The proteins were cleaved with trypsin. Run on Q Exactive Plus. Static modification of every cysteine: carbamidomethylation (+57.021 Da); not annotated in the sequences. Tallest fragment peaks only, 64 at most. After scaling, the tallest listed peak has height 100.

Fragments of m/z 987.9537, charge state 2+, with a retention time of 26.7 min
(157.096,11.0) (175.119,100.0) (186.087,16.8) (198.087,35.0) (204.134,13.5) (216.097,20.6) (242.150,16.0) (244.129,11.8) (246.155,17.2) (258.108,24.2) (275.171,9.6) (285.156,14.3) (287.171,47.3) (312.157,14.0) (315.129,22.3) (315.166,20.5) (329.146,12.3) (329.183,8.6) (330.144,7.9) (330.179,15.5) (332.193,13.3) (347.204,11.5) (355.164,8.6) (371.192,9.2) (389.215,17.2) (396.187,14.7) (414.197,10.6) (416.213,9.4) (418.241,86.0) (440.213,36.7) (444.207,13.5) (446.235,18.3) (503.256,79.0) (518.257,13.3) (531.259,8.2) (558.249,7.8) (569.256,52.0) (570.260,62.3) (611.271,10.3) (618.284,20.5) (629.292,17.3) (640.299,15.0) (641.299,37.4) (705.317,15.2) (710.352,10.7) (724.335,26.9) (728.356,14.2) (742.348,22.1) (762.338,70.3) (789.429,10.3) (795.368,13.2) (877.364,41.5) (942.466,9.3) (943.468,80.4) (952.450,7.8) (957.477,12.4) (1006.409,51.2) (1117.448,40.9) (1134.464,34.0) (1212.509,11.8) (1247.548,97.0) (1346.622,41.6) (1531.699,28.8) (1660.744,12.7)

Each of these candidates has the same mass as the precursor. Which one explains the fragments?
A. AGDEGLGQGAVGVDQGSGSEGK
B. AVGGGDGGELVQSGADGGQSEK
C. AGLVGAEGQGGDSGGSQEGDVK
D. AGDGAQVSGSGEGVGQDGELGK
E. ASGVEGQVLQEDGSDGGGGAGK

Choice E, ASGVEGQVLQEDGSDGGGGAGK.

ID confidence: 99%
Explained peaks: y2 +GK 204.134, y3 +A 275.171, y4 +G 332.193, y5 +G 389.215, y6 +G 446.235, y7 +G 503.256, y8 +D 618.284, y9 +S 705.317, y10 +G 762.338, y11 +D 877.364, y12 +E 1006.409, y13 +Q 1134.464, y14 +L 1247.548, y15 +V 1346.622, y17 +GQ 1531.699, y18 +E 1660.744, b3 +ASG 216.097, b4 +V 315.166, b5 +E 444.207, b7 +GQ 629.292, b8 +V 728.356, y13-NH3 1117.448, b3-H2O 198.087, b8-H2O 710.352, a4 287.171, a5 416.213, int. GV 157.096, int. GQ 186.087, int. LQ 242.150, int. SGV 244.129, int. QE 258.108, int. GQV 285.156, int. EGQ 315.129, int. LQE 371.192, int. VEGQ 414.197